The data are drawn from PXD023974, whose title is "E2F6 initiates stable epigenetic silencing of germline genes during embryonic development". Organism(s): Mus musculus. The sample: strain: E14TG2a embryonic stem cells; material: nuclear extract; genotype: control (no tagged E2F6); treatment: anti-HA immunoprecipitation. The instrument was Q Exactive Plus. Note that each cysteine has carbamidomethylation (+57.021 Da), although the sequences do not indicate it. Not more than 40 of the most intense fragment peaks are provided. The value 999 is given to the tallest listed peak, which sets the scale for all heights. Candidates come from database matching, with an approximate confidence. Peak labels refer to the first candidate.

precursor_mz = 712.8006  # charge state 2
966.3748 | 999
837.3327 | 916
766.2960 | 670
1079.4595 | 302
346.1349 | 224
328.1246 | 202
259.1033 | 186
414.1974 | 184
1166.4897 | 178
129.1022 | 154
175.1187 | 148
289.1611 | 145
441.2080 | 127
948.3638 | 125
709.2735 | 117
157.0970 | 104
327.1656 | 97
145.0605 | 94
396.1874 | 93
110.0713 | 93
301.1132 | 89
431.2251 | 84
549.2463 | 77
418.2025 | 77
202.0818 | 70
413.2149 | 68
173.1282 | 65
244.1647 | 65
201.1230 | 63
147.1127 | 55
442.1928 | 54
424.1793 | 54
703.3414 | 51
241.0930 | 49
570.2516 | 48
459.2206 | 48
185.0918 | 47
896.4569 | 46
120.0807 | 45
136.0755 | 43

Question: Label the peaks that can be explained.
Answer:
| m/z | ion |
|---|---|
| 175.1187 | y1 |
| 289.1611 | y2 |
| 418.2025 | y3 |
| 549.2463 | y4 |
| 709.2735 | y5 |
| 766.2960 | y6 |
| 837.3327 | y7 |
| 966.3748 | y8 |
| 1079.4595 | y9 |
| 1166.4897 | y10 |
| 145.0605 | b2 |
| 259.1033 | b3 |
| 346.1349 | b4 |
| 459.2206 | b5 |
| 948.3638 | y8-H2O |
| 241.0930 | b3-H2O |
| 328.1246 | b4-H2O |
| 441.2080 | b5-H2O |
| 442.1928 | b5-NH3 |
| 570.2516 | b6-H2O |
| 431.2251 | a5 |
| 173.1282 | SL-CO internal |
| 201.1230 | SL internal |
| 202.0818 | NS internal |

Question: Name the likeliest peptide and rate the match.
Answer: SGNSLEAGCMENR [confident, 99%]